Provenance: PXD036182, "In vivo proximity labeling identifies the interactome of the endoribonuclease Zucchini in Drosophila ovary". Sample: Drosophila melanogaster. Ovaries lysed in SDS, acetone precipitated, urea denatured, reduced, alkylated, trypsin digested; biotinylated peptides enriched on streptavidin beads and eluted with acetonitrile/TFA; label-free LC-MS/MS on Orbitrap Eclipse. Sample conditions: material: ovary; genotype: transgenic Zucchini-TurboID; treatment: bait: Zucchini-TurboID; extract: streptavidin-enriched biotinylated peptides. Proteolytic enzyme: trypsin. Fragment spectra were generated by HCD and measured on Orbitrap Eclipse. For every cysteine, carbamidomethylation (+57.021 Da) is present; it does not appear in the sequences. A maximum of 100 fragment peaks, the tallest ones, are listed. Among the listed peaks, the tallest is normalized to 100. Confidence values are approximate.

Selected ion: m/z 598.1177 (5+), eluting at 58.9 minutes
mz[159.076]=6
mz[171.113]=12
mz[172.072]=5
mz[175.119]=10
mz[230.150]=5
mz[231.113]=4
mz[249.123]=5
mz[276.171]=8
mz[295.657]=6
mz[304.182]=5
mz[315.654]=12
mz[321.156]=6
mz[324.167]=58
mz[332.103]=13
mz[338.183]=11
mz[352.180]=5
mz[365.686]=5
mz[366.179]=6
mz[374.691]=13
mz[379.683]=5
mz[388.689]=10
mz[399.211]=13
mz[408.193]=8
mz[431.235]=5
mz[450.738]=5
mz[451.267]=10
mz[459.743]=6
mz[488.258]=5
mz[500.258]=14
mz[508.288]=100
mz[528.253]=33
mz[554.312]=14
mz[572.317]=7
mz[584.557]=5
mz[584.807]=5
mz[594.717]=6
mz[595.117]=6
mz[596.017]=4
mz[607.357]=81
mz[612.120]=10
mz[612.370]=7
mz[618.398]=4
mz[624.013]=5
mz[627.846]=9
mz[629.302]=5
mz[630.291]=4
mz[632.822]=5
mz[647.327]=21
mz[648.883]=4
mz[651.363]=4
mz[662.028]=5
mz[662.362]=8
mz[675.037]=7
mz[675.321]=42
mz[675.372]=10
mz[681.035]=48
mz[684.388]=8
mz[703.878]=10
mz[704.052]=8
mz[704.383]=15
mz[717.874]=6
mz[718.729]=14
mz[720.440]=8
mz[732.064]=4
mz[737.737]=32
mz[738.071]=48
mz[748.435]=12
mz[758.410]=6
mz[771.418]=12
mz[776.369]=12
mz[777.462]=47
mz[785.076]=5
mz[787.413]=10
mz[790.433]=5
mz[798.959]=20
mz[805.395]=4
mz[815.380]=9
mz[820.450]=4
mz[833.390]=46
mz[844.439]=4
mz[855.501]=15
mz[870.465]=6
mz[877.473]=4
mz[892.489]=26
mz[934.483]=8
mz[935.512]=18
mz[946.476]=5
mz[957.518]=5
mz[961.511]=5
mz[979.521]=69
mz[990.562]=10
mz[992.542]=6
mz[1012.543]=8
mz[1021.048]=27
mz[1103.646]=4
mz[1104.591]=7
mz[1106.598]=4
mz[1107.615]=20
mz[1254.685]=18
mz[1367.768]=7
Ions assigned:
m/z 508.288: y_4
m/z 607.357: y_5
m/z 979.521: y_9
m/z 738.071: y_20^3+ M+1
m/z 681.035: y_18^3+
m/z 777.462: y_7
m/z 833.390: b_8
m/z 675.321: b_6
m/z 528.253: b_5
m/z 737.737: y_20^3+
m/z 1021.048: y_18^2+
m/z 892.489: y_8
m/z 647.327: a_6
m/z 1107.615: y_10
m/z 798.959: y_14^2+
m/z 935.512: y_16^2+
m/z 1254.685: y_11
m/z 855.501: y_15^2+
m/z 554.312: y_10^2+
m/z 500.258: a_5
m/z 718.729: y_19^3+
m/z 332.103: GNC internal
m/z 399.211: b_4
m/z 748.435: y_13^2+
m/z 171.113: GL internal
m/z 776.369: b_7
m/z 771.418: y_21^3+
m/z 338.183: y_2
m/z 175.119: y_1
m/z 388.689: b_7^2+
m/z 451.267: y_3
m/z 815.380: b_8-18
m/z 627.846: y_11^2+
m/z 276.171: FK internal
m/z 684.388: y_12^2+
m/z 662.362: y_17^3+ M+1
m/z 720.440: y_6
m/z 1012.543: y_18-17^2+
m/z 408.193: b_8-18^2+
m/z 1367.768: y_12
m/z 321.156: y_2-17
m/z 992.542: y_17^2+
m/z 594.717: precursor-17^5+
m/z 159.076: TG internal
m/z 624.013: y_16^3+
m/z 379.683: b_7-18^2+
m/z 230.150: TK internal
m/z 961.511: y_9-18
m/z 304.182: y_5^2+
m/z 946.476: b_9
m/z 249.123: FT internal
m/z 662.028: y_17^3+
m/z 172.072: GN internal
m/z 820.450: y_22^3+
m/z 231.113: FT-18 internal
m/z 805.395: a_8
Best candidate: GGQREFTGLGNCLTKIFKSDGIVGLYR
Estimated probability: 0.99
Could also be: none in contention
Elemental formula: C132H212N38O39S | Theoretical neutral mass: 2985.5495 Da | Mass error: +0.9 ppm | Measured neutral mass: 2985.552 Da